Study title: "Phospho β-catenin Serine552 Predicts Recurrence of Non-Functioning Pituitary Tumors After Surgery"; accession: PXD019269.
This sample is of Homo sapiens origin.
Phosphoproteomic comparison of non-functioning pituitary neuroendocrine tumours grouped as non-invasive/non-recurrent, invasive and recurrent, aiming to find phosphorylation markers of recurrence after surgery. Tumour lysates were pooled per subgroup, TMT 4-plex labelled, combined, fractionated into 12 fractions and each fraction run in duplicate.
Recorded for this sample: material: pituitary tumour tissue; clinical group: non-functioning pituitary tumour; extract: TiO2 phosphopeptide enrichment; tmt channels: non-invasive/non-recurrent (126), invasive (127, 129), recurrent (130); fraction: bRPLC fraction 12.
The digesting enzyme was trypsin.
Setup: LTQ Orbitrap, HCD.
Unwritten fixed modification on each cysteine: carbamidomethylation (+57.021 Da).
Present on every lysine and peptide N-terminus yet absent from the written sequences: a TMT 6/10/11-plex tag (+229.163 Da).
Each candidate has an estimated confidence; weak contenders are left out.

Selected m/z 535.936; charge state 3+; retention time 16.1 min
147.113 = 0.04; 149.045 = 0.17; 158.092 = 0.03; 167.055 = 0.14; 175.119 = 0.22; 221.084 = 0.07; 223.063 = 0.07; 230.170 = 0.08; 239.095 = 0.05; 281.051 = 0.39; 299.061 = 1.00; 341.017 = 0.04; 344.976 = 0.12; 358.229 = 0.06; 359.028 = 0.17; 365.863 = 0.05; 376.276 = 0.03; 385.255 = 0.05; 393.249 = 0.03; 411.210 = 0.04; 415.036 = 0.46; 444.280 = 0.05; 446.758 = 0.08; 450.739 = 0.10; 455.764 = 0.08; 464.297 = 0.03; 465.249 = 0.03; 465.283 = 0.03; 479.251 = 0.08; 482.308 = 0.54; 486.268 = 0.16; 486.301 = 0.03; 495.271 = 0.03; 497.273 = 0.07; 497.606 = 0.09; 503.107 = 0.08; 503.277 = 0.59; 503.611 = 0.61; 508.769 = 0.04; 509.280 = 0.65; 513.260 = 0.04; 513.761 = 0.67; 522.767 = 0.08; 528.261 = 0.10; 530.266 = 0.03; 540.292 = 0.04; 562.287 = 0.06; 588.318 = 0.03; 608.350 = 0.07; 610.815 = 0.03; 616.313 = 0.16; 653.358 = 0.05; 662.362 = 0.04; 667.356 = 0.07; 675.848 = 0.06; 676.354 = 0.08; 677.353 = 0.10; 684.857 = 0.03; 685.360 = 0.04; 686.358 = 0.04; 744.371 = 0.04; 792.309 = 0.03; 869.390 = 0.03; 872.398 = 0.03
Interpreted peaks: 158.092 (y_1-NH3), 175.119 (y_1), 230.170 (tag ion), 358.229 (b_1), 385.255 (y_3), 446.758 (y_8-H3PO4++), 450.739 (b_5++), 464.297 (y_4-H2O), 465.283 (y_4-NH3), 479.251 (b_6++), 482.308 (y_4), 503.277 (precursor-H3PO4+++), 503.611 (precursor-H3PO4+++ isotope), 513.761 (b_7-H3PO4++), 562.287 (b_8-H3PO4++), 588.318 (a_3), 608.350 (y_6-H3PO4), 610.815 (b_9-H3PO4++), 616.313 (b_3), 667.356 (b_10-H3PO4++), 744.371 (b_4)
Putative peptide: QEEQRGS[Phospho]PPLR
ID confidence: very strong, 99%
Other contenders: -
Modified residues: phosphorylation on S7
Calculated monoisotopic mass: 1604.7875 Da
Explained intensity: 42%
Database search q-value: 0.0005
Observed mass: 1604.786 Da